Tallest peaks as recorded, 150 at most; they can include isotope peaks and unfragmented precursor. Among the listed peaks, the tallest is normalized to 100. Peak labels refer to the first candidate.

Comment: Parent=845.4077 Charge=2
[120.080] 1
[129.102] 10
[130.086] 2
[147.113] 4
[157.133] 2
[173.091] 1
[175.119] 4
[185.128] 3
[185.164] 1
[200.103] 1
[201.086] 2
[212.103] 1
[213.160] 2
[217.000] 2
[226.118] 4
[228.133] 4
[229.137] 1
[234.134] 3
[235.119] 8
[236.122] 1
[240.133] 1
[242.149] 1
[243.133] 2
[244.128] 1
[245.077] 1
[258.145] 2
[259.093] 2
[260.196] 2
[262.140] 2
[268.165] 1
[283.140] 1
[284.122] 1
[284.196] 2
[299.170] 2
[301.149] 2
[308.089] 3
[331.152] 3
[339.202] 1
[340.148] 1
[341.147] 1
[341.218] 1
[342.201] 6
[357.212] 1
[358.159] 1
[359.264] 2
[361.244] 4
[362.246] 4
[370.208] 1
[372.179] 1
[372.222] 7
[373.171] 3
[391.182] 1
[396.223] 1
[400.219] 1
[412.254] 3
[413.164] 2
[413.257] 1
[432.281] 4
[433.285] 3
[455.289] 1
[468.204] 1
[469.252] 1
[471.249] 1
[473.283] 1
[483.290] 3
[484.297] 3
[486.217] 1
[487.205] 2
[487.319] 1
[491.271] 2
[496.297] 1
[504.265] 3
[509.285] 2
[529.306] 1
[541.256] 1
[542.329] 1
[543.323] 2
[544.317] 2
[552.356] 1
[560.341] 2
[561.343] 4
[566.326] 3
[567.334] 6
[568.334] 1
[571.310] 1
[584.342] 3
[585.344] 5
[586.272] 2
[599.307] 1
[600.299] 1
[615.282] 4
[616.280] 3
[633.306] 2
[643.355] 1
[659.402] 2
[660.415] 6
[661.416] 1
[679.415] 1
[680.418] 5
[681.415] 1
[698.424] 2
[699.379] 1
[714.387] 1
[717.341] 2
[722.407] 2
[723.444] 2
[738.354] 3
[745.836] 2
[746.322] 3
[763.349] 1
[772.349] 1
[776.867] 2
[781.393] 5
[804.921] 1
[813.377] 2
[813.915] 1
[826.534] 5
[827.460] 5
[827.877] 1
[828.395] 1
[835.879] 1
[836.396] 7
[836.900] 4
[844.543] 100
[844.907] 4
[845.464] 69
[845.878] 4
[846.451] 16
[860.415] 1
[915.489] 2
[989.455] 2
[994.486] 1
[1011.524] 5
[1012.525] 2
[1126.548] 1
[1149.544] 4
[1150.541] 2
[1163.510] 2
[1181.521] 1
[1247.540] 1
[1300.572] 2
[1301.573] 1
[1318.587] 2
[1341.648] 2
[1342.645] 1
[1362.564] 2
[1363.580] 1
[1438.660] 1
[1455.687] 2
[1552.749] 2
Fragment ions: 120.08 = immonium F | 129.10 = y1-18 | 130.09 = y1-17 | 147.11 = y1 | 235.12 = b2 | 236.12 = b2+i | 258.15 = y2-17 | 331.15 = b3-18 | 372.22 = y3 | 491.27 = y4-18 | 509.29 = y4 | 763.35 = b13-18^2 | 772.35 = b13^2 | 776.87 = y13^2 | 836.40 = precursor-18^2 | 836.90 = precursor-18^2+i | 994.49 = y8 | 1163.51 = b10-18 | 1181.52 = b10 | 1300.57 = b11-18 | 1301.57 = b11-18+i | 1318.59 = b11 | 1341.65 = y11 | 1342.65 = y11+i | 1438.66 = y12-17 | 1455.69 = y12 | 1552.75 = y13
Peptide call: HPNEFAQLEDHPQK (confidence 0.90)
Mods: none
Elemental formula: C74H108N22O24
Theoretical neutral mass: 1688.7907 Da
Precursor error: +6.0 ppm
Explained intensity: 14%
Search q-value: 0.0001
Protein match: SIN3-HDAC complex-associated factor,-like (LOC108179061, F1QLZ5)
Measured neutral mass: 1688.801 Da
Order taken from the database: E4-A6, Q7-D10, P12-Q13

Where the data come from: The origin of the sample is Danio rerio. Proteomics of whole brain homogenates from zebrafish larvae carrying the gabra1 sa43718 nonsense allele compared with wildtype siblings. Pools of nine brains per genotype with two biological replicates were analysed to find proteins with abnormal expression after loss of gabra1 function. Recorded for this sample: material: whole brain homogenate. Proteins were digested with trypsin. What were the spectra measured on? Q Exactive.